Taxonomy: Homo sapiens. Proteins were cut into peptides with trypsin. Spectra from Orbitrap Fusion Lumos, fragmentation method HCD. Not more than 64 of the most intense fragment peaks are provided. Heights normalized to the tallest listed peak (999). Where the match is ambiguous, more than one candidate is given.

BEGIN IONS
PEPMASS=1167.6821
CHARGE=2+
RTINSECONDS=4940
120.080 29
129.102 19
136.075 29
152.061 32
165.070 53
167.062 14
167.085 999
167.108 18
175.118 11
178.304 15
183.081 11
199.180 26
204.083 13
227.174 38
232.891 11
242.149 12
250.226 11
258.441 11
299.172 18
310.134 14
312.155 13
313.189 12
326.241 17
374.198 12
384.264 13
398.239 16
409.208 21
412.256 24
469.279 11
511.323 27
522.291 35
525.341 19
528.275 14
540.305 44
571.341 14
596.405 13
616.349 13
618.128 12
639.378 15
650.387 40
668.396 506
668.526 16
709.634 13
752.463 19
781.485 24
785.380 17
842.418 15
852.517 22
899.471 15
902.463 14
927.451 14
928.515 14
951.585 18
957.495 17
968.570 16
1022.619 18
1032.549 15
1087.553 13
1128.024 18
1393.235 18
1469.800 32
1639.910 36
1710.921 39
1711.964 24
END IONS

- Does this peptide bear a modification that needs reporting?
  No, none.

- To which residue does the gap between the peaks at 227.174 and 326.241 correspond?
  The gap equals 99.067 and corresponds to valine (V), which has a residue mass of 99.068.

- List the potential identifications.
  ILVAGGIAGIFNWAVAIPPDVLK - 99%

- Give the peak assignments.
  y6: 668.396
y6-H2O: 650.387
b2: 227.174
y15: 1639.910
int(PPDVL): 522.291
y13: 1469.800
Imm-F: 120.080
b6: 511.323
a2: 199.180
y7: 781.485
y8: 852.517
int(PPDV): 409.208
y1-H2O: 129.102
b9: 752.463
int(AGGI): 299.172
y10: 1022.619
y9: 951.585
b3: 326.241
y5: 571.341
int(PDV): 312.155
int(GIA): 242.149

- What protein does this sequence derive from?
  Mitochondrial carnitine/acylcarnitine carrier protein (SLC25A20, O43772), residues 212 to 234.

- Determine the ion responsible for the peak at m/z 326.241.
  m/z 326.241: b3, the first 3 residues (ILV), charge 1+.

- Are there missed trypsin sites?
  There are none.

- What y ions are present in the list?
  y5, y6, y7, y8, y9, y10, y13 and y15.